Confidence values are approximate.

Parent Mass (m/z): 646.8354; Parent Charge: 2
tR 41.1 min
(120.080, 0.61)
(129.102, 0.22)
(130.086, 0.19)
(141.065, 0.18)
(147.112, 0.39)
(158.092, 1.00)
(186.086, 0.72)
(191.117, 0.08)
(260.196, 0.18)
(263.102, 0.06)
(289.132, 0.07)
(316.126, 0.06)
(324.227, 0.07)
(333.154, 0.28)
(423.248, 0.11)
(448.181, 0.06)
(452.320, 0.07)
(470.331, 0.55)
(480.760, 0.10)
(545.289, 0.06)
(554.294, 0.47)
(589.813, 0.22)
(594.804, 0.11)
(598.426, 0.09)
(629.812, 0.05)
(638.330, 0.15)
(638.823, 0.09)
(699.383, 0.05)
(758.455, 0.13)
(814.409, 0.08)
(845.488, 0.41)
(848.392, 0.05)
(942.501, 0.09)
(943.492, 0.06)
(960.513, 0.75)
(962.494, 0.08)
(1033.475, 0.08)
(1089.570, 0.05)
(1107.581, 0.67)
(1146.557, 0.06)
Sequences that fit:
1. NAFDSC(cam)KPLLK (confidence 99%)
PTMs: carbamidomethylation on C6; Formula: C57H93N15O17S; Bond coverage: 9 of 10; Protein match: Guanyl-specific ribonuclease pgl-1 (pgl-1, Q9TZQ3); Organism: Caenorhabditis elegans; Precursor neutral mass: 1291.656 Da; Cleavage: one end was not made by the enzyme
Ion assignments:
| m/z | ion |
|---|---|
| 158.092 | a2 |
| 960.513 | y8 |
| 186.086 | b2 |
| 1107.581 | y9 |
| 120.080 | imm. F |
| 470.331 | y4 |
| 554.294 | y9^2 |
| 845.488 | y7 |
| 147.112 | y1 |
| 333.154 | b3 |
| 129.102 | y1-H2O |
| 589.813 | y10^2 |
| 130.086 | y1-NH3 |
| 260.196 | y2 |
| 758.455 | y6 |
| 423.248 | y7^2 |
| 480.760 | y8^2 |
| 598.426 | y5 |
| 942.501 | y8-H2O |
| 1033.475 | b9 |
| 289.132 | internal-C(cam)K |
| 452.320 | y4-H2O |
| 324.227 | internal-PLL |
| 263.102 | internal-FD |
| 943.492 | y8-NH3 |
| 1146.557 | b10 |
| 316.126 | b3-NH3 |
| 448.181 | b4 |
| 545.289 | y9-H2O^2 |
| 1089.570 | y9-H2O |

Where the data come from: Species sampled: Caenorhabditis elegans. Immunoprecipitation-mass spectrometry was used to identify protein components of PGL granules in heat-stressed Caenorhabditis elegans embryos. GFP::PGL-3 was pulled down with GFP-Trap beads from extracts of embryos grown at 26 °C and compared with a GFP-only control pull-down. Experimental condition: material: embryos; treatment: heat stress (26 °C); extract: GFP-Trap immunoprecipitation. Protease for the digest: trypsin. Instrument: Orbitrap Exploris 480; fragmentation: HCD.